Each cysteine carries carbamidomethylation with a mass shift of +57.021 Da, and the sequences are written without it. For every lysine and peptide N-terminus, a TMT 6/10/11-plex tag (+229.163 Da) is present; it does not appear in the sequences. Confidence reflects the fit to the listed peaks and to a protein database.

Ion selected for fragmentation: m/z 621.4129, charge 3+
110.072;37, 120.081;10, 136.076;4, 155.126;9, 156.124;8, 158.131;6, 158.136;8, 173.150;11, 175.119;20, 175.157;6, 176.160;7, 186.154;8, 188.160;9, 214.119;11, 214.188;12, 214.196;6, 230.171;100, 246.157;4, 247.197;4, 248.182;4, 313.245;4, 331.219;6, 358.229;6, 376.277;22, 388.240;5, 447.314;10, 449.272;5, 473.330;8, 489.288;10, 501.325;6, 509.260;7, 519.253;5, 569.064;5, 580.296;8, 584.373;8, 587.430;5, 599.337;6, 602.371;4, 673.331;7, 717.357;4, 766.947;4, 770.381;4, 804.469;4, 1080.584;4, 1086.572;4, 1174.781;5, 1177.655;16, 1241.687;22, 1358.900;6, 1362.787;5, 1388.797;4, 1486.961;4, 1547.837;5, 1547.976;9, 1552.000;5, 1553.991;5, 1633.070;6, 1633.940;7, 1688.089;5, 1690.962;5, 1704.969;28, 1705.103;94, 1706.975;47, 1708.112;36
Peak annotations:
* 230.171 = tag ion
* 376.277 = y1
* 587.430 = b1
* 1174.781 = b4
* 1358.900 = b6
* 1486.961 = b7
Peptide call: KKTELAQK (0.90)
Theoretical neutral mass: 1861.2172 Da
Precursor error: -0.2 ppm
Share of listed intensity explained: 19%
Bond coverage: 4 of 7
From protein: IST1 homolog (IST1, P53990)
Species: Homo sapiens
Order not fixed by the main ion series: K2-E4, L5-A6

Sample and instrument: The sample comes from Homo sapiens. Experimental condition: strain: iPSC line with NKX2-1 GFP and SFTPC tdTomato reporters; material: iPSC-derived alveolar epithelial type 2 cells; genotype: doxycycline-inducible KRAS G12D in AAVS1; extract: whole proteome; tmt mix: doxycycline vs vehicle. The digestion used trypsin. Instrument: Q Exactive HF-X. These are deconvoluted peaks, so an ion of higher charge, the precursor included, can appear at its 1+ m/z.